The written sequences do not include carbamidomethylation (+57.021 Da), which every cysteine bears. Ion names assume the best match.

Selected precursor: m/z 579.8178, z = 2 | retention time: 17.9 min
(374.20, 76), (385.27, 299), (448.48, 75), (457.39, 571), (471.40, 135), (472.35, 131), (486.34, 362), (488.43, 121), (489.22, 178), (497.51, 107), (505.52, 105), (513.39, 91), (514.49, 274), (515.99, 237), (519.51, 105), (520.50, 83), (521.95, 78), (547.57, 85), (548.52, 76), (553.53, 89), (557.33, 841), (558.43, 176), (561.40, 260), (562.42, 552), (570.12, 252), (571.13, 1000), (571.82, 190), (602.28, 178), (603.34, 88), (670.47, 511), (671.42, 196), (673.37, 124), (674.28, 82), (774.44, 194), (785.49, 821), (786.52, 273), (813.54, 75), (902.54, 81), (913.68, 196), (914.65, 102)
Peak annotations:
y3+	385.27
y4+	486.34
y5+	557.33
y6+	670.47
y7+	785.49
y8+	913.68
y8++	457.39
y9++	514.49
b3+	374.20
b4+	489.22
b5+	602.28
b6+	673.37
b7+	774.44
y8-H2O++	448.48
p-H2O++	571.13
y5+ M+1	558.43
b5+ M+1	603.34
y6+ M+1	671.42
y7+ M+1	786.52
y8+ M+1	914.65
Proposed peptide: MNKDIATPIR
Chance of being right: 99%
Competing matches: none
Modifications: none | Calculated monoisotopic mass: 1157.6227 Da | Explained intensity: 69% | Bonds covered: 7 of 9 | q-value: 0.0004 | Source protein: Ribosomal RNA small subunit methyltransferase A (rsmA, P37468) | Position in protein: 1-10 | Measured neutral mass: 1157.621 Da | Order not fixed by the main ion series: P8-R10

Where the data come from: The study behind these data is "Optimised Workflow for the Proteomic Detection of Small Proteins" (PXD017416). Organism(s): Bacillus subtilis subsp. subtilis str. 168. Sample conditions: strain: 168 trp+; material: cells (intracellular proteins); extract: Arg-C digest; method: LTQ Orbitrap Elite, CID. Fragmentation was done with CID. Fragment m/z values are accurate only to about 0.5.